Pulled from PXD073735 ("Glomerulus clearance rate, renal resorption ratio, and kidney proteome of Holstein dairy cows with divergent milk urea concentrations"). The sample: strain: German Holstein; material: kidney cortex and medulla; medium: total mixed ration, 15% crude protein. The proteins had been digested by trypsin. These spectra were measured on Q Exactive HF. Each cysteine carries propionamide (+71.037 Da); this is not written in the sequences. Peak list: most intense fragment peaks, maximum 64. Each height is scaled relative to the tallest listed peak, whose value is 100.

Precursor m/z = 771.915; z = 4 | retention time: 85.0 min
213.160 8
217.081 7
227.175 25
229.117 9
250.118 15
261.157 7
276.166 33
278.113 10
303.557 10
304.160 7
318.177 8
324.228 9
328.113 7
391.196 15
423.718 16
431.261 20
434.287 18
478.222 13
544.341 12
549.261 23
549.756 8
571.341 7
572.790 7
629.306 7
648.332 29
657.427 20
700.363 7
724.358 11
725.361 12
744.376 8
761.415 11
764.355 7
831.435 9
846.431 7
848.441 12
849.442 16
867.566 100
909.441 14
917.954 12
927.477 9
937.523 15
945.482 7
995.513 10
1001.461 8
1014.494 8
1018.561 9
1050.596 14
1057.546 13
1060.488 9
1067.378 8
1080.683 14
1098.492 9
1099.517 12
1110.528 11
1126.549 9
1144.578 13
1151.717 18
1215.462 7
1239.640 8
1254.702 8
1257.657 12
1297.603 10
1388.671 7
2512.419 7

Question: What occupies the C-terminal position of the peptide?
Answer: Lysine, K.

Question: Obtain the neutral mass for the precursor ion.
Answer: 3083.631 Da, calculated as (m/z − 1.00728) × 4.

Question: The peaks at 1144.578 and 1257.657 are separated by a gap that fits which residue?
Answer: Here the gap is 113.079, a match for leucine or isoleucine (L/I) with its residue mass of 113.084.

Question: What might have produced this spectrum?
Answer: LLESKEELDSLMTDETVANVPILILGNK (0.99)

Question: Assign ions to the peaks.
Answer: 261.157 is y_2+ +NK, 318.177 is y_3+ +G, 431.261 is y_4+ +L, 544.341 is y_5+ +I, 657.427 is y_6+ +L, 867.566 is y_8+ +PI, 434.287 is y_8++, 1080.683 is y_10+ +NV, 1151.717 is y_11+ +A, 227.175 is b_2+ +LL, 571.341 is b_5+ +ESK, 1057.546 is b_9+, 1144.578 is b_10+ +S, 572.790 is b_10++, 1257.657 is b_11+ +L, 1126.549 is b_10-H2O+, 1239.640 is b_11-H2O+, 324.228 is int. PIL

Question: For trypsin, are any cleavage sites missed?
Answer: 1; cleavage was missed after K5.

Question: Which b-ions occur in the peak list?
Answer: b2, b5, b9, b10 and b11.